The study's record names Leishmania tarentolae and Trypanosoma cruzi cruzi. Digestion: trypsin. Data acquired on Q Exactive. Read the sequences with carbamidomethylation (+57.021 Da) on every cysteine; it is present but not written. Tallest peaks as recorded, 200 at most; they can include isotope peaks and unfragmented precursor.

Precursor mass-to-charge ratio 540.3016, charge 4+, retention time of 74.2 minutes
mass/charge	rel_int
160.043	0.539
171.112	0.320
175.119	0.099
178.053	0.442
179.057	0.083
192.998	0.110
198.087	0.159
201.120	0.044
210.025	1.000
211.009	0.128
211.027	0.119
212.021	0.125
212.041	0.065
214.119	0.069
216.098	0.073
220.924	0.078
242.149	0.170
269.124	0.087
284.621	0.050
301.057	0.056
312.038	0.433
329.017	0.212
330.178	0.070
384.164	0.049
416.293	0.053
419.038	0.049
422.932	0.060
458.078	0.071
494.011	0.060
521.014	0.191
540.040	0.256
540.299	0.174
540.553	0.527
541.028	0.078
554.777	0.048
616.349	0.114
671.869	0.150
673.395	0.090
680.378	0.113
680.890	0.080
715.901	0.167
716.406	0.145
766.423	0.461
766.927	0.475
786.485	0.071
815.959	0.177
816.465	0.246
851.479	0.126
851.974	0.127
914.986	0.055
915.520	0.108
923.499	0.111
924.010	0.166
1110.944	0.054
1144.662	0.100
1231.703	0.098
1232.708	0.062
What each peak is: 175.119: y1, 416.293: y3, 673.395: y5, 786.485: y6, 915.520: y7, 1144.662: y9, 1231.703: y10, 616.349: y10(2+), 680.378: y11(2+), 715.901: y12(2+), 766.423: y13(2+), 815.959: y14(2+), 851.479: y15(2+), 923.499: y17(2+), 171.112: b2, 242.149: b3, 671.869: y11-17(2+), 914.986: y17-17(2+), 540.299: precursor(4+), 198.087: int. AGS-18, 214.119: int. AAA, 216.098: int. AGS, 716.406: y12(2+) iso1, 766.927: y13(2+) iso1, 816.465: y14(2+) iso1, 851.974: y15(2+) iso1, 1232.708: y10 iso1
Leading candidate: VAAAGSAVTAQSTKEIQEIKR
Reliability: confident, 99%
Also possible: none
Molecular formula: C91H160N28O32 | Calculated mass: 2157.1753 Da | Precursor error: +0.9 ppm | Share of listed intensity explained: 44% | Bonds covered: 15 of 20 | Observed mass: 2157.177 Da | Residues whose order the peaks leave open: V1-A2, G5-S6, T13-K14, Q17-E18, I19-K20